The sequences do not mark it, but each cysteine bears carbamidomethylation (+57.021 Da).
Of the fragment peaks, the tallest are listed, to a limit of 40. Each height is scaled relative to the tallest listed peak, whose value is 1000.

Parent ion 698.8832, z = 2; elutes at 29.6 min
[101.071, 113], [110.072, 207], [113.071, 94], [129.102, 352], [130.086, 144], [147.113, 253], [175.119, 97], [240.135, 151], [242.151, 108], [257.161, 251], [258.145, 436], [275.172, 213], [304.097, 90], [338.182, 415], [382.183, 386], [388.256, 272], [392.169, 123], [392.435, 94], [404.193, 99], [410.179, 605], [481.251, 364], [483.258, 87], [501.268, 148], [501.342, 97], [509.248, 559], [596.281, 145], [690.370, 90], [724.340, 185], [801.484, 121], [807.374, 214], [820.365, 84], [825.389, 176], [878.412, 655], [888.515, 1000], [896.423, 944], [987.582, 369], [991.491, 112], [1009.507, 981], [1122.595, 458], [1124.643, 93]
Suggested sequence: TGGGHVSGATALLQK
Match confidence: high
Calculated monoisotopic mass: 1395.7470 Da; Precursor mass error: +3.4 ppm; Bond coverage: 10 of 14; Protein: Glycosyltransferase (FUT82_06645, A0A0B7GTH7); Protein positions: 12-26; Precursor neutral mass: 1395.752 Da
Marked peaks:
147.113 y1
275.172 y2
388.256 y3
501.342 y4
801.484 y8
888.515 y9
987.582 y10
1124.643 y11
410.179 b5
509.248 b6
596.281 b7
724.340 b9
825.389 b10
896.423 b11
1009.507 b12
1122.595 b13
129.102 y1-H2O
130.086 y1-NH3
257.161 y2-H2O
258.145 y2-NH3
392.169 b5-H2O
807.374 b10-H2O
404.193 b10-H2O++
878.412 b11-H2O
991.491 b12-H2O
382.183 a5
481.251 a6
690.370 prec-NH3++
242.151 internal-LQ
101.071 immonium Q
110.072 immonium H

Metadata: The sample: organism: Treponema phagedenis; material: cell pellet. The digestion used trypsin. MS/MS acquired on Q Exactive.